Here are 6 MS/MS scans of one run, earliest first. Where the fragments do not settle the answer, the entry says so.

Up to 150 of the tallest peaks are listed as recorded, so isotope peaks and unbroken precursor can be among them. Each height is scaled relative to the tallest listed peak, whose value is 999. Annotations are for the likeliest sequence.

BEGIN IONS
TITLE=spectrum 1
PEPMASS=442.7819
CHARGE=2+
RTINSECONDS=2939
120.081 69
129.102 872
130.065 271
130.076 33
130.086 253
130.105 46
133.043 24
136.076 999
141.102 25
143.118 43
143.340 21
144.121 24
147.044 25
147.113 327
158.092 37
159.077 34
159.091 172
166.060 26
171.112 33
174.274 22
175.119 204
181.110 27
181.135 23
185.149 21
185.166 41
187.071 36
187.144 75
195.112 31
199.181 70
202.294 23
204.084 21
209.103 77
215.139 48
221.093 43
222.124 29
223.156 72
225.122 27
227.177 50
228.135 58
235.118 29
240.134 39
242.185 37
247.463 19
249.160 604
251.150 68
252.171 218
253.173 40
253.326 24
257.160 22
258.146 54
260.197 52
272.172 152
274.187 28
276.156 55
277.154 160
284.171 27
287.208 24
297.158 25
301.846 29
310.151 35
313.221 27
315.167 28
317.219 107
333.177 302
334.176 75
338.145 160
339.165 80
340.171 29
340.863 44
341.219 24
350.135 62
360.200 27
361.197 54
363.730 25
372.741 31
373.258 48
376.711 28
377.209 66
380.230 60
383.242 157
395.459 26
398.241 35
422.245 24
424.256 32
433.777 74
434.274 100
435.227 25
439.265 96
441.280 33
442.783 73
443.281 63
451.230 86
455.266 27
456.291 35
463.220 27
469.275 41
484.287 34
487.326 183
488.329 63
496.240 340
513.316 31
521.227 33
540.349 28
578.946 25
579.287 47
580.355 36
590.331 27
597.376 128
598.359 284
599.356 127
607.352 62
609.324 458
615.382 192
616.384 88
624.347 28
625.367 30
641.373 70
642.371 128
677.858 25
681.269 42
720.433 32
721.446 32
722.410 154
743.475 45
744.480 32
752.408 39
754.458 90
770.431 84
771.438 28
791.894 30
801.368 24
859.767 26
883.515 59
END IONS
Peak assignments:
y1 +K	147.113
y2 +L	260.197
y3 +G	317.219
y5 +GL	487.326
y6 +Q	615.382
y7 +K	743.475
b3 +(+27.99)-IKQ	398.241
b4 +G	455.266
b4++	228.135
b6 +LG	625.367
y1-H2O	129.102
y1-NH3	130.086
y6-NH3	598.359
y7-NH3++	363.730
b2-H2O	252.171
b3-H2O	380.230
b6-H2O	607.352
b7-H2O	720.433
a2	242.185
a6	597.376
p-H2O++	433.777
p-NH3++	434.274
p++	442.783
int(GLGL)	341.219
b2-H2O iso1	253.173
p++ iso1	443.281
y5 iso1	488.329
y6 iso1	616.384
y7 iso1	744.480
Candidate: (+27.99)-IKQGLGLK
Estimated confidence: fairly high
Next best: none close
Modified residues: formylation on the N-terminus
Mass error: +0.2 ppm
Protein match: Argininosuccinate synthase (Ass1, P16460)
Position in protein: 309-316
Stretches of unproven order: none

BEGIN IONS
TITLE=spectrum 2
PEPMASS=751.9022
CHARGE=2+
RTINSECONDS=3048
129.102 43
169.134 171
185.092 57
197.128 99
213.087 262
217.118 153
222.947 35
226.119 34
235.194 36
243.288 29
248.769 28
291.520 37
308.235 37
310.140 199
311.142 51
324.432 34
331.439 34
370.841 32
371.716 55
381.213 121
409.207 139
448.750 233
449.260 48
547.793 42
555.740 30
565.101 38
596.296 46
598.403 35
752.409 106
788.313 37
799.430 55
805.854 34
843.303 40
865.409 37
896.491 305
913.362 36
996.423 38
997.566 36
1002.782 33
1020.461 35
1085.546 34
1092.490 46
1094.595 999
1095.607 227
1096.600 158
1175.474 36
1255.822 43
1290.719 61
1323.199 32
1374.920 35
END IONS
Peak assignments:
y7++	371.716
y8 +G	799.430
y9 +P	896.491
y9++	448.750
y11 +PT	1094.595
y11++	547.793
y13 +PV	1290.719
b2 +PD	213.087
b3 +P	310.140
b4 +V	409.207
a2	185.092
a4	381.213
int(PV-CO)	169.134
int(PV)	197.128
int(GPA)	226.119
b3 iso1	311.142
y11 iso1	1095.607
Candidate: PDPVPTPGPASAQLR
Estimated confidence: fairly high
Next best: none close
Modified residues: none
Mass error: +0.6 ppm
Protein match: Acyl-CoA (8-3)-desaturase (Fads1, Q920L1)
Position in protein: 3-17
Termini: one end was not made by the enzyme
Stretches of unproven order: P1-D2, P5-T6, P9-R15

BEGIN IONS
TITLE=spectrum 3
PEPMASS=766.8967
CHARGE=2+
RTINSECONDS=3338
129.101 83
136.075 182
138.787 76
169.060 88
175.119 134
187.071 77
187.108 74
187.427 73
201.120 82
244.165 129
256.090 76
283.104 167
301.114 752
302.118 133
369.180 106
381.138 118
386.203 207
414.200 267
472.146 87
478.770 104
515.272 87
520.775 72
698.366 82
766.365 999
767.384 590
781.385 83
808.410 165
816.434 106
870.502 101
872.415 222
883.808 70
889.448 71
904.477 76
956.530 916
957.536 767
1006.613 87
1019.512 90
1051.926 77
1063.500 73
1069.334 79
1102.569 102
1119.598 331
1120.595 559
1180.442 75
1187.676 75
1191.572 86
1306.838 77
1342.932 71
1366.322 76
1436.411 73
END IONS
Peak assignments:
y2 +PK	244.165
y8	956.530
y8++	478.770
y9 +Y	1119.598
b2 +(+27.99)-SA	187.071
b3 +N	301.114
b4 +I	414.200
y1-H2O	129.101
y9-NH3	1102.569
b2-H2O	169.060
b3-H2O	283.104
a4	386.203
int(PNFR)	515.272
immonium Y	136.075
b3 iso1	302.118
y8 iso1	957.536
Candidate: (+27.99)-SANIYPNFRPTPK
Estimated confidence: very low
Next best: S(+27.99)ANIYPNFRPTPK - very low
Positional isomers that this scan does not fully resolve.

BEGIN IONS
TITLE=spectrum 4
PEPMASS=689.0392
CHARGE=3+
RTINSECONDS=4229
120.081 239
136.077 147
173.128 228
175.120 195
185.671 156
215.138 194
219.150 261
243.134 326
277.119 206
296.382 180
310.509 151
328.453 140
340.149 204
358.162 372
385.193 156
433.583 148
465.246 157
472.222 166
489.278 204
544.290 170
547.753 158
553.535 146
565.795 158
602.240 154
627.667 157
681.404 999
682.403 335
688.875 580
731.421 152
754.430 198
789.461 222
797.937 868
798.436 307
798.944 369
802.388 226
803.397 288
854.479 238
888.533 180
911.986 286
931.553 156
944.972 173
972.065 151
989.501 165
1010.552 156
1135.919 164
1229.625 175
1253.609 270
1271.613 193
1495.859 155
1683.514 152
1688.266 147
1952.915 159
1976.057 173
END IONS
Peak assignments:
y1 +R	175.120
y6	681.404
y9 +ESL	1010.552
y13++	754.430
y14++ +S	797.937
y15++ +I	854.479
y16++ +D	911.986
b2 +(+27.99)-TL	243.134
b3 +D	358.162
b11	1271.613
b3-H2O	340.149
b11-H2O	1253.609
a2	215.138
int(NNR)	385.193
y6 iso1	682.403
y14++ iso1	798.436
y14++ iso2	798.944
Candidate: (+27.99)-TLDISNNRLESLPAQLPR
Estimated confidence: very low
Next best: T(+27.99)LDISNNRLESLPAQLPR - very low
Positional isomers that this scan does not fully resolve.

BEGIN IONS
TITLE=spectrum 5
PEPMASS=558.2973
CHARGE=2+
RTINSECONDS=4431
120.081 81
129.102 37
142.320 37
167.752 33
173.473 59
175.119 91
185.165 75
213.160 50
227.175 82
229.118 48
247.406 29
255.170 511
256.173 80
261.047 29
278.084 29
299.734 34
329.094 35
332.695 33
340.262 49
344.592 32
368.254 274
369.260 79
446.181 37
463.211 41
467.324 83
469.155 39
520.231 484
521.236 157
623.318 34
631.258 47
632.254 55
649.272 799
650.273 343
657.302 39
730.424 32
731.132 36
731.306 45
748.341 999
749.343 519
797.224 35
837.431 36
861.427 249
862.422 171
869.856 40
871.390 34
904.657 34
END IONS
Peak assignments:
y1 +R	175.119
y3 +C(+57.02)Q	463.211
y4 +G	520.231
y5 +E	649.272
y6 +V	748.341
y7 +I	861.427
b2 +(+27.99)-LI	255.170
b3 +I	368.254
b4 +V	467.324
y3-NH3	446.181
y5-H2O	631.258
a2	227.175
a3	340.262
int(IV-CO)	185.165
int(IV)	213.160
int(VE)	229.118
b2 iso1	256.173
b3 iso1	369.260
y4 iso1	521.236
y5 iso1	650.273
y6 iso1	749.343
Candidate: (+27.99)-LIIVEGC(+57.02)QR
Estimated confidence: fairly high
Next best: none close
Modified residues: formylation on the N-terminus and carbamidomethylation on C7
Mass error: -0.4 ppm
Stretches of unproven order: L1-I2, C7-Q8

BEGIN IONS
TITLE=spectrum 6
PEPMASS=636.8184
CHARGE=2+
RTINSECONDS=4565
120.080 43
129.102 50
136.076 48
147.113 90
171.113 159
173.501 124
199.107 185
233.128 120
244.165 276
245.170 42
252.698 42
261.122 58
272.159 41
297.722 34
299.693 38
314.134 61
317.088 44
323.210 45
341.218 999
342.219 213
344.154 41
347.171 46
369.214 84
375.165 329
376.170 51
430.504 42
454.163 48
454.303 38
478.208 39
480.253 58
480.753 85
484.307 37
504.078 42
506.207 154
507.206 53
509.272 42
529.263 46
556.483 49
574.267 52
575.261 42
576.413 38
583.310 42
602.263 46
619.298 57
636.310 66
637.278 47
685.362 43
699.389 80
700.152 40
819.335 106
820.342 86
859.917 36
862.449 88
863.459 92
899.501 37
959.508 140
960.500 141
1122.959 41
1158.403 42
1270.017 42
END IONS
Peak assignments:
y1 +K	147.113
y2 +P	244.165
y3 +P	341.218
y4 +L	454.303
y6 +NM	699.389
y7 +Y	862.449
y8 +P	959.508
y8++	480.253
b2 +(+27.99)-GL	199.107
b3 +D	314.134
b7	819.335
y1-H2O	129.102
y3-H2O	323.210
a2	171.113
int(PY-CO)	233.128
int(PY)	261.122
int(PYN)	375.165
int(PYNM)	506.207
immonium Y	136.076
y2 iso1	245.170
y3 iso1	342.219
int(PYN) iso1	376.170
b7 iso1	820.342
y7 iso1	863.459
Candidate: (+27.99)-GLDPYNMLPPK
Estimated confidence: fairly high
Next best: none close
Modified residues: formylation on the N-terminus
Mass error: +0.2 ppm
Stretches of unproven order: G1-L2, N6-M7

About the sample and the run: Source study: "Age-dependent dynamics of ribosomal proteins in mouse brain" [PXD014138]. Material from Mus musculus was analysed. Sample details: strain: CD-1 IGS. Proteins were subjected to digestion with trypsin. Which instrument? Orbitrap Fusion.